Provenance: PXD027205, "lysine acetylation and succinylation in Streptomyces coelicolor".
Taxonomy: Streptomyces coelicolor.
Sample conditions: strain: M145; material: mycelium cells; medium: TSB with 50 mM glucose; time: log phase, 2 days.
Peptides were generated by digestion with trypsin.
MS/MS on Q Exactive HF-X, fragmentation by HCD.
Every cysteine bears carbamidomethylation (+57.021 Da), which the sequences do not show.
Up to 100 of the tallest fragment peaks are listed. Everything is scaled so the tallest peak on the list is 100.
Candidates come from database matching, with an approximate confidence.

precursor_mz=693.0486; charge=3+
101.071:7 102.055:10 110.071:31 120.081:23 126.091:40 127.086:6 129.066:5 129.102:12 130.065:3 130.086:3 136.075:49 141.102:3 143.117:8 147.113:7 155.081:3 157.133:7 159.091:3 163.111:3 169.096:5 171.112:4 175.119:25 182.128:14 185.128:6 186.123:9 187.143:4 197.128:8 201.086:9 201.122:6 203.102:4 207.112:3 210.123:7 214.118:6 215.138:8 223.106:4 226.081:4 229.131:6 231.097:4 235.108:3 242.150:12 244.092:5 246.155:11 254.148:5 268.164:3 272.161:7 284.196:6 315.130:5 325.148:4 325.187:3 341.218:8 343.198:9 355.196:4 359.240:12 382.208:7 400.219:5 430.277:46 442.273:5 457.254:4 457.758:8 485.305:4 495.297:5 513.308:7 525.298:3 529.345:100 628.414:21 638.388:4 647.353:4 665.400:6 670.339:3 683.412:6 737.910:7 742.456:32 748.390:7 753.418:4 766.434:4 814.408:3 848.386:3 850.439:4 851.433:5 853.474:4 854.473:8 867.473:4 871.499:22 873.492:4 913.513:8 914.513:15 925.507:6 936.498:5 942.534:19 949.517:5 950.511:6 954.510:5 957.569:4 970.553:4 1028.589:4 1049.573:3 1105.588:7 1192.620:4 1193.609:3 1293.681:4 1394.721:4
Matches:
1. GALTGLK(+42.01)TTSYAENVVALAR, probability 0.99
Modifications: acetylation on K7
Error: +1.2 ppm
Explained intensity: 68%
Bond coverage: 17 of 19
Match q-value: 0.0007
Neutral mass: 2076.124 Da
Stretches of unproven order: G1-A2, S10-Y11
What each peak is: 101.071: a(2), 102.055: imm(E), 126.091: imm(K(ac)-17), 129.066: b(2), 136.075: imm(Y), 143.117: imm(K(ac)), 157.133: AL-28 internal, 171.112: GL internal, 175.119: y(1), 185.128: AL internal, 186.123: NV-28 internal, 187.143: LT-28 internal, 197.128: LT-18 internal, 201.086: AE internal, 203.102: TT internal, 207.112: YA-28 internal, 214.118: NV internal, 215.138: LT internal, 226.081: EN-18 internal, 229.131: y(2)-17, 235.108: YA internal, 242.150: b(3), 244.092: EN internal, 246.155: y(2), 254.148: K(+42.01)T-18 internal, 272.161: K(+42.01)T internal, 284.196: LK(+42.01) internal, 315.130: AEN internal, 325.187: b(4)-18, 341.218: GLK(+42.01) internal, 343.198: b(4), 359.240: y(3), 382.208: b(5)-18, 400.219: b(5), 430.277: y(4), 485.305: a(6), 495.297: b(6)-18, 513.308: b(6), 529.345: y(5), 628.414: y(6), 665.400: b(7)-18, 683.412: b(7), 742.456: y(7), 851.433: b(17)-17(2+), 854.473: y(8)-17, 871.499: y(8), 925.507: y(9)-17, 942.534: y(9), 1192.620: y(11), 1293.681: y(12), 1394.721: y(13)